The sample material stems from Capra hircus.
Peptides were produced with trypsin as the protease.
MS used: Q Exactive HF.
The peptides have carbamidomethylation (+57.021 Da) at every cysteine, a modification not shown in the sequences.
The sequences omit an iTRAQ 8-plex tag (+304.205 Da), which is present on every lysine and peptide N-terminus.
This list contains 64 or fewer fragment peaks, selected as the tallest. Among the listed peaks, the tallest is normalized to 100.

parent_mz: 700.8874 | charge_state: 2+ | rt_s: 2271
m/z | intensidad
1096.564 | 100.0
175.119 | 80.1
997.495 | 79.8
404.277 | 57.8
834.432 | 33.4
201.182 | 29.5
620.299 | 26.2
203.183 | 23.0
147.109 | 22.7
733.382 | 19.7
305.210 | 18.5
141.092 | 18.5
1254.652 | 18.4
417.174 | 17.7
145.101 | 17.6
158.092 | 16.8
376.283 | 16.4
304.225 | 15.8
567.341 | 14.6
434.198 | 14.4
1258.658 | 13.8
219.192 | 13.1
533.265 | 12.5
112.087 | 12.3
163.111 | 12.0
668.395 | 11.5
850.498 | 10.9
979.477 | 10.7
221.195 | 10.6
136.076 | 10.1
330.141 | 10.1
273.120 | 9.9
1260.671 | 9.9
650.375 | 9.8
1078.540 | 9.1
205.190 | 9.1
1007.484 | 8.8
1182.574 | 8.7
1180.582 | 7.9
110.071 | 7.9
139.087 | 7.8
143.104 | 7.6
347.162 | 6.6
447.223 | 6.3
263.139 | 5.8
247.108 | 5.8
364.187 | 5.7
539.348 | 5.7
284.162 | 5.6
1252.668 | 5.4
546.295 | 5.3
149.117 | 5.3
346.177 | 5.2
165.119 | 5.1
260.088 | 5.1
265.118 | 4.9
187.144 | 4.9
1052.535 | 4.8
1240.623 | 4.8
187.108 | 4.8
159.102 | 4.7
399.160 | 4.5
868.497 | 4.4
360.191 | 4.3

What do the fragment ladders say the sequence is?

In neutral form, the 2+ precursor at m/z 700.8874 has a mass of 1399.760 Da.

y series (read from the C-terminus; start 19.018, water plus a proton):
y1 175.119: +156.101 = R
y3 347.162: +172.043 = tentatively D + G, order unknown
y4 434.198: +87.036 = S
y5 533.265: +99.067 = V
y6 620.299: +87.034 = S
y7 733.382: +113.083 = L/I
y8 834.432: +101.050 = T
y9 997.495: +163.063 = Y
From: last y ion; to: whole peptide (MH+); difference: 403.27 = V with the terminal +304.21

b series, reading in from the N-terminus, initial value a proton (1.007):
b1 404.277: +403.270 = V with the terminal +304.21
b2 567.341: +163.064 = Y
b3 668.395: +101.054 = T
b5 868.497: +200.102 = tentatively L/I + S, or T + V, order unknown

Partial sequence: VYTLSVS(172.043 Da)R. Read L as L or I.

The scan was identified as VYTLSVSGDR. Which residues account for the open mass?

GD accounts for the 172.043 gap (calc. 172.048).
The whole peptide comes to 1399.761 Da, against 1399.760 measured.

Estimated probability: 99%
Matched peaks: y1 (175.119), y3 (347.162), y4 (434.198), y5 (533.265), y6 (620.299), y7 (733.382), y8 (834.432), y9 (997.495), b1 (404.277), b2 (567.341), b3 (668.395), b5 (868.497), y1-17 (158.092), y2-17 (273.120), y3-17 (330.141), y4-17 (417.174), y9-18 (979.477), b3-18 (650.375), b5-18 (850.498), a1 (376.283), a2 (539.348), internal SV (187.108), internal YT-18 (247.108), internal SGD (260.088), internal YT (265.118), Imm-R-17 (112.087), Imm-Y (136.076), cleaved tag (305.210)